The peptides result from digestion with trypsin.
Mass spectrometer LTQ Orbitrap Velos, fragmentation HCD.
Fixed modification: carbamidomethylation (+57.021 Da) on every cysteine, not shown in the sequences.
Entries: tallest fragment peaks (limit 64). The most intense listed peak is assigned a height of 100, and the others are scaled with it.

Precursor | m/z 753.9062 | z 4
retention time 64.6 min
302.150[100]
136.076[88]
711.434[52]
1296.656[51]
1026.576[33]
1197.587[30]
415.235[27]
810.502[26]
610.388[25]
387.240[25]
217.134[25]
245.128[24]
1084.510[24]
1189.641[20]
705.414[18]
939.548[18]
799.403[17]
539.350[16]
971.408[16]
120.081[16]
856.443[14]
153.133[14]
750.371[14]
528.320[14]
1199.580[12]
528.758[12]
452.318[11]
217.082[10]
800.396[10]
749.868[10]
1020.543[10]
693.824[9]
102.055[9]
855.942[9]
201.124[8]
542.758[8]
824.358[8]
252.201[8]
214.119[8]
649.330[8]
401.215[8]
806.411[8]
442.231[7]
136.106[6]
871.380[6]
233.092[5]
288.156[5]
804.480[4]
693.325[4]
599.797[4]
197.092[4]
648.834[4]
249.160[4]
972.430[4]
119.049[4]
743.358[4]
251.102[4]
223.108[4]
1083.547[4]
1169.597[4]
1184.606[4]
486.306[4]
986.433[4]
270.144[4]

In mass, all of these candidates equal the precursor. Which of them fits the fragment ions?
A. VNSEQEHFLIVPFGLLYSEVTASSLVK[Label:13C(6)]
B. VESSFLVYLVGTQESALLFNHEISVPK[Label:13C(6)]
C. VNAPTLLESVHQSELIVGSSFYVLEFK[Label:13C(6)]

Answer: A
The number of matched b and y ions is 19 for A, 1 for B and 2 for C.

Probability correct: 99%
Marked peaks: y1 153.133; y2 252.201; y4 452.318; y5 539.350; y6 610.388; y7 711.434; y8 810.502; y9 939.548; y10 1026.576; y11 1189.641; b2 214.119; b7 824.358; b9 1084.510; b9 2+ 542.758; b10 1197.587; b11 1296.656; b11 2+ 648.834; b14 2+ 799.403; b15 2+ 855.942; y1-NH3 136.106; b2-NH3 197.092; a10 1169.597; internal VT 201.124; internal SE 217.082; internal PF-CO 217.134; internal YS-CO 223.108; internal YS-H2O 233.092; internal PF 245.128; internal YS 251.102; internal SSL-H2O 270.144; internal SSL 288.156; internal PFG 302.150; internal VPFG 401.215; internal PFGL 415.235; internal PFGLL 528.320; Imm-E 102.055; Imm-F 120.081; Imm-Y 136.076; b15 2+ iso1 856.443